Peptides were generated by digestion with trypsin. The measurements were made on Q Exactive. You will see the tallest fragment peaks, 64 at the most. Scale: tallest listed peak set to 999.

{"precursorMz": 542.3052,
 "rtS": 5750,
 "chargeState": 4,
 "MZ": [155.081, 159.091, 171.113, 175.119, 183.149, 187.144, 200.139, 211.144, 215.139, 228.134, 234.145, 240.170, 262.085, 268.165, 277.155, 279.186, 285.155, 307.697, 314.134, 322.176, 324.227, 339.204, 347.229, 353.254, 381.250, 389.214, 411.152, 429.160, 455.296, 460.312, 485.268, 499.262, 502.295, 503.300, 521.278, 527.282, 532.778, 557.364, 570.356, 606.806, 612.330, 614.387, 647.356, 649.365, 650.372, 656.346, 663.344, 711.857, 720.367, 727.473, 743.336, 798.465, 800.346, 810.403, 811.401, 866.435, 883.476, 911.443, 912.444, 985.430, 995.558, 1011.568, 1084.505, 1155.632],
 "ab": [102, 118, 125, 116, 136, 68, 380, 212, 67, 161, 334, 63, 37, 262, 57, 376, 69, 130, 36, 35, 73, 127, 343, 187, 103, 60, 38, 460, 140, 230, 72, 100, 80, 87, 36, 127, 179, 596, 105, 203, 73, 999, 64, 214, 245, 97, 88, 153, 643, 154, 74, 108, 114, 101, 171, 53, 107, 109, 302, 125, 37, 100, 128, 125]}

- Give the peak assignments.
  {"234.145": "y2", "347.229": "y3", "460.312": "y4", "557.364": "y5", "279.186": "y5++", "614.387": "y6", "307.697": "y6++", "727.473": "y7", "1155.632": "y11", "228.134": "b2", "455.296": "b4", "883.476": "b8", "1011.568": "b9", "612.330": "b11++", "720.367": "b13++", "521.278": "y10-NH3++", "339.204": "b3-NH3", "711.857": "b13-NH3++", "200.139": "a2", "155.081": "int(GP)", "171.113": "int(IG)", "183.149": "int(PL-CO)", "211.144": "int(PL)", "268.165": "int(IGP)", "285.155": "int(VNA)", "314.134": "int(PDT)", "324.227": "int(PLI)", "381.250": "int(IGPL)", "429.160": "int(PDTD)", "159.091": "imm. W"}

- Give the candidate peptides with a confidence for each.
  NLKVNAGWKPDTDIGPLISK
Assignment confidence: firm